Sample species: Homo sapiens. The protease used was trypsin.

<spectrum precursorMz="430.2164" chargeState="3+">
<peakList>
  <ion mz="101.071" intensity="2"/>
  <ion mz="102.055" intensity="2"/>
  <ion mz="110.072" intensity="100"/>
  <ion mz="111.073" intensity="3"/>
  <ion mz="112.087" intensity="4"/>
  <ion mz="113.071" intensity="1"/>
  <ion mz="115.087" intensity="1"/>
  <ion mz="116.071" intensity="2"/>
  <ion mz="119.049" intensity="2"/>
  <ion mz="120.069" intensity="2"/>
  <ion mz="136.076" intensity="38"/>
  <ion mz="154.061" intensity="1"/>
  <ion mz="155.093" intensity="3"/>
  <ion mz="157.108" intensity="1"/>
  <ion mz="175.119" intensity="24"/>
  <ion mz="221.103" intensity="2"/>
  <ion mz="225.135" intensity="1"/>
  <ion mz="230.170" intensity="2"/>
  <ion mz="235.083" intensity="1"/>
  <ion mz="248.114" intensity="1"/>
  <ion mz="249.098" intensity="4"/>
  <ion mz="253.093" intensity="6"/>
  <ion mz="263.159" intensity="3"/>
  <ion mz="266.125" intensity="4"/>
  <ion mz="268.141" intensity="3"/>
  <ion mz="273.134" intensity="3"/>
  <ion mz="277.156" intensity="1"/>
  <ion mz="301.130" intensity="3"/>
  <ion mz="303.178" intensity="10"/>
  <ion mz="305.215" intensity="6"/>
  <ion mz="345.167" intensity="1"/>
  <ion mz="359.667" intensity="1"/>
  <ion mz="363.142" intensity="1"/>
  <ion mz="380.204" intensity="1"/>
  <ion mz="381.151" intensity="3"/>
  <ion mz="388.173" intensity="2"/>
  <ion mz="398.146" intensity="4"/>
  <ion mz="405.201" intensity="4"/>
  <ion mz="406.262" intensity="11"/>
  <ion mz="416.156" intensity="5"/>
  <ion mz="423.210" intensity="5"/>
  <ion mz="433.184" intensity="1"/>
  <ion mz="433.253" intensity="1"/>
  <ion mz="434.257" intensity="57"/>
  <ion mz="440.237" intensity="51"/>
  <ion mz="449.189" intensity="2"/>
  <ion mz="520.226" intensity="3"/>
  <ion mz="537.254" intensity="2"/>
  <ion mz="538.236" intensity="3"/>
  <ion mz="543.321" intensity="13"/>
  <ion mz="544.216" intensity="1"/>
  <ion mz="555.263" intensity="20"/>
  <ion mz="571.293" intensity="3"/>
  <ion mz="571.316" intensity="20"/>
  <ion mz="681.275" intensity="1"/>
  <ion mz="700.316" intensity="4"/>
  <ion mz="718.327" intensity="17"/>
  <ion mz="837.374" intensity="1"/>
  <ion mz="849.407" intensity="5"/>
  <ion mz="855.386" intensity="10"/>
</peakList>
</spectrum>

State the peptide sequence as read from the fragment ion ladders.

With m/z 430.2164 and charge 3+, the precursor has a neutral mass of 1287.627 Da.

y ions in order from the C-terminus, measured from water plus a proton (19.018):
y1 175.119: +156.101 = R
y2 303.178: +128.059 = Q
y3 440.237: +137.059 = H
y4 555.263: +115.026 = D
y5 718.327: +163.064 = Y
y6 855.386: +137.059 = H
Between the last y ion and the whole peptide (MH+): 433.25 = E with the terminal +304.21

Here is the b series, read from the N-terminus and starting from a proton (1.007):
b1 434.257: +433.250 = E with the terminal +304.21
b2 571.316: +137.059 = H
b4 849.407: +278.091 = maybe D + Y, or F + M, or M + M(+15.99); order not shown
The last b ion falls 421.22 short of MH+ minus water, which corresponds to a stretch that the mass alone does not identify

The matching peptide is [TMTpro]-EHYDHQR; 1287.628 Da is its calculated mass.

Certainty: 99%
Assigned peaks:
imm H 110.072
b1 434.257
y3 440.237
imm Y 136.076
y1 175.119
y4 555.263
b2 571.316
y5 718.327
a2 543.321
a1 406.262
y6 855.386
y2 303.178
int. DH 253.093
tag ion 305.215
b4 849.407
int. HYD 416.156
y3-NH3 423.210
int. HQ 266.125
imm R-NH3 112.087
y5-H2O 700.316
y4-NH3 538.236
int. HY-CO 273.134
int. HY 301.130
imm H+i 111.073
int. DHQ 381.151
imm E 102.055
imm Q 101.071
y4-H2O 537.254
int. YDHQ 544.216
y5²⁺ 359.667
y1-H2O 157.108
b2-H2O²⁺ 277.156
y6-H2O 837.374